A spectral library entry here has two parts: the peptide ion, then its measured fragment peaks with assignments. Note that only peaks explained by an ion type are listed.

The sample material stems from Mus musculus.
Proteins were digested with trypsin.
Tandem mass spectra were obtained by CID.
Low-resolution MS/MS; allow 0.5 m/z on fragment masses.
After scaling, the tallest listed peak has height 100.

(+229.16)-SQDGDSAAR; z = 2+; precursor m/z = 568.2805
<pre>
175.17;4 = y1
229.25;2 = y2-NH3
404.26;100 = y4
405.25;7 = y4 M+1
410.31;2 = y8^2
445.43;4 = b2
560.20;70 = b3
561.35;5 = b3 M+1
576.28;55 = y6
691.21;4 = y7
732.21;92 = b5
733.28;10 = b5 M+1
890.47;11 = b7
961.46;16 = b8
</pre>
Estimated confidence: near certain, 99%